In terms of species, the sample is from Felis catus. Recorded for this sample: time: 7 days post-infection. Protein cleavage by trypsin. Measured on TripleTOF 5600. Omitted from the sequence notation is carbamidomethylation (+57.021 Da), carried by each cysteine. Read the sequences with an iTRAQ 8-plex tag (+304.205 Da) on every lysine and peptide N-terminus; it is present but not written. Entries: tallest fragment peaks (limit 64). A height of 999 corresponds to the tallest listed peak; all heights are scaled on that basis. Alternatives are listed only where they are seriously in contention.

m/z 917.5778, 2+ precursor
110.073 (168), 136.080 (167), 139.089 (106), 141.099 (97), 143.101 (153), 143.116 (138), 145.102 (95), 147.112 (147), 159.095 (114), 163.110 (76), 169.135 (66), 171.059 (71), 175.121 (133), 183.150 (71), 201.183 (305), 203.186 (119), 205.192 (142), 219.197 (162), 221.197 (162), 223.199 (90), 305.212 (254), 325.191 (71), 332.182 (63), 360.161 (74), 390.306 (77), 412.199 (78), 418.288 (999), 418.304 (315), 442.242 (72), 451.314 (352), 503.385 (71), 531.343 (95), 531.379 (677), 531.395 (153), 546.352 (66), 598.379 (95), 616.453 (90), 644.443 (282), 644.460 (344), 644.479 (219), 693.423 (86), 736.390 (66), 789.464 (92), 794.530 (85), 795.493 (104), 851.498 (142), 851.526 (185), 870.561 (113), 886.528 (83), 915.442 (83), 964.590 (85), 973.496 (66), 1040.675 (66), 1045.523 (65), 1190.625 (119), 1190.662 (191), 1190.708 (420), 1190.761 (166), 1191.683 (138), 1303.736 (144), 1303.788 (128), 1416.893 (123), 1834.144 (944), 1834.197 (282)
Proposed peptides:
#1 LILPELGPVFK, 0.99
Theoretical neutral mass: 1833.1589 Da
Explained intensity: 29%
Backbone bonds with an ion: 8 of 10
Protein: Protein kinase domain-containing protein (SCYL2, A0ABI7ZL59)
Explained peaks:
110.073 168 ?
136.080 167 ?
139.089 106 ?
141.099 97 ?
143.101 153 ?
143.116 138 ?
145.102 95 ?
147.112 147 ?
159.095 114 ?
163.110 76 ?
169.135 66 ?
171.059 71 ?
175.121 133 ?
183.150 71 ?
201.183 305 ?
203.186 119 ?
205.192 142 ?
219.197 162 ?
221.197 162 ?
223.199 90 ?
305.212 254 whole tag
325.191 71 ?
332.182 63 ?
360.161 74 ?
390.306 77 a1
412.199 78 ?
418.288 999 ?
418.304 315 b1
442.242 72 ?
451.314 352 y1
503.385 71 a2
531.343 95 ?
531.379 677 b2
531.395 153 ?
546.352 66 ?
598.379 95 y2
616.453 90 ?
644.443 282 ?
644.460 344 b3
644.479 219 ?
693.423 86 ?
736.390 66 ?
789.464 92 ?
794.530 85 ?
795.493 104 ?
851.498 142 ?
851.526 185 y5
870.561 113 b5
886.528 83 ?
915.442 83 ?
964.590 85 ?
973.496 66 ?
1040.675 66 b7
1045.523 65 ?
1190.625 119 ?
1190.662 191 ?
1190.708 420 y8
1190.761 166 ?
1191.683 138 ?
1303.736 144 ?
1303.788 128 y9
1416.893 123 y10
1834.144 944 ?
1834.197 282 ?